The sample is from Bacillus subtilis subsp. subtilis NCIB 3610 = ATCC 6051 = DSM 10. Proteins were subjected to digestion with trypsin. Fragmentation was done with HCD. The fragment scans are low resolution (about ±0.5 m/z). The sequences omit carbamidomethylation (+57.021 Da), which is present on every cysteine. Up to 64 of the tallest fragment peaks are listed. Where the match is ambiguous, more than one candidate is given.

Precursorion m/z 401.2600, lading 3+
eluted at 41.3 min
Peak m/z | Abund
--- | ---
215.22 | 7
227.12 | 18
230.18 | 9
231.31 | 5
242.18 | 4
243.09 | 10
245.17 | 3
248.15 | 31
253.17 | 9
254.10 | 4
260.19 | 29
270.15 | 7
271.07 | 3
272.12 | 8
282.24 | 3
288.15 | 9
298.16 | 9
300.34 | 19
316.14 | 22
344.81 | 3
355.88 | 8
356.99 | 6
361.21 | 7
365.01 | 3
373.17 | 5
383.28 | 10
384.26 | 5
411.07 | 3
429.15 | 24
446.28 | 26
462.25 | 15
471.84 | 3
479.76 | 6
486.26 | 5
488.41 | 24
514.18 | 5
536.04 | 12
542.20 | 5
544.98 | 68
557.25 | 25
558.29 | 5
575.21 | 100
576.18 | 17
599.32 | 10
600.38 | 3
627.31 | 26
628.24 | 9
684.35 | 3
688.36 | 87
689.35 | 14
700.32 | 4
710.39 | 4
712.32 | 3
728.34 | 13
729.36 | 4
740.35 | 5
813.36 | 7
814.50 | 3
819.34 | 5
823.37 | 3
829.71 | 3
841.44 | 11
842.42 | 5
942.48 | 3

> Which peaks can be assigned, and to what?
248.15  y2 +TK
361.21  y3 +I
462.25  y4 +T
575.21  y5 +L
288.15  y5^2
488.41  y8^2 +RPF
544.98  y9^2 +I
227.12  b2 +II
383.28  b3 +R
627.31  b5 +PF
740.35  b6 +L
841.44  b7 +T
230.18  y2-18
536.04  y9-18^2
576.18  y5 iso1
628.24  b5 iso1
842.42  b7 iso1

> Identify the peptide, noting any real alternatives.
IIRPFLTITK
Posterior probability: 0.99
Alternative assignments: none

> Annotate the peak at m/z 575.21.
That's y5 at m/z 575.21, in other words the last 5 residues (LTITK), charge 1+.